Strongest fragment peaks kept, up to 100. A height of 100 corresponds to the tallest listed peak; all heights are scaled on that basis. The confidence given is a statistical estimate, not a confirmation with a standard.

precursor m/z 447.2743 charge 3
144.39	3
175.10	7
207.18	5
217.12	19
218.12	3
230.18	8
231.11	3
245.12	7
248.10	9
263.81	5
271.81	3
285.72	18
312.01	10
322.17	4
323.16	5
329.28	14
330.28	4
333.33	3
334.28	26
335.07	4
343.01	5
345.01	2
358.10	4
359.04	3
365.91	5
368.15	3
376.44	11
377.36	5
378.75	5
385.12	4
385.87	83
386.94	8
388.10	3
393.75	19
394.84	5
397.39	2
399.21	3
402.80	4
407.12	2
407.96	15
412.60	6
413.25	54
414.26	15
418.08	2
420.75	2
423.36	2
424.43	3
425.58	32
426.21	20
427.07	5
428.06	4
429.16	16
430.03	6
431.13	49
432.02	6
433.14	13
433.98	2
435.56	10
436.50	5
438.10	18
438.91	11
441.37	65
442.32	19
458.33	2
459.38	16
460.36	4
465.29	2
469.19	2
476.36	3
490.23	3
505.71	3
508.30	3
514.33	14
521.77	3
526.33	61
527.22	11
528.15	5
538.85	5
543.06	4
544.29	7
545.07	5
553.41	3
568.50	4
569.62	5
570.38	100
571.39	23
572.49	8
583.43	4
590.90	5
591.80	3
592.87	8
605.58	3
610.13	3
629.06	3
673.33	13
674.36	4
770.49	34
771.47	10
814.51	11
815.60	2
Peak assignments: 175.10 is y1 +R | 413.25 is y3 +TH | 526.33 is y4 +L | 673.33 is y5 +F | 770.49 is y6 +P | 385.87 is y6++ | 329.28 is b1 +(+229.16)-V | 570.38 is b3 +LQ | 334.28 is b4++ +P | 814.51 is b5 +F | 407.96 is b5++ | 553.41 is b3-NH3 | 441.37 is precursor-H2O+++ | 414.26 is y3 M+1 | 527.22 is y4 M+1 | 571.39 is b3 M+1 | 674.36 is y5 M+1 | 771.47 is y6 M+1 | 815.60 is b5 M+1
Proposed peptide: (+229.16)-VLQPFLTHR
Probability: 0.99
Formula: C60[13C]4H103N16[15N]O14; Monoisotopic mass: 1338.7975 Da; Cleavages seen: 6 of 8; Source protein: FHF complex subunit HOOK-interacting protein 1A (FHIP1A, Q05DH4); Position in protein: 978-986; Neutral mass: 1338.801 Da

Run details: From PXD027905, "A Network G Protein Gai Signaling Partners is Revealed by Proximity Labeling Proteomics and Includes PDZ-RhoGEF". Sample from Homo sapiens. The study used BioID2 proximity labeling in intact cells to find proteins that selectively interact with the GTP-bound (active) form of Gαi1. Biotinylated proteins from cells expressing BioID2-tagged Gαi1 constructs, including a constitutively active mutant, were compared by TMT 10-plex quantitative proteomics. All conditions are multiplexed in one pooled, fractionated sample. Cleavage enzyme: trypsin. Precursors were fragmented using CID; instrument: Orbitrap Fusion. Fragment masses are of low resolution, good to about 0.5 m/z.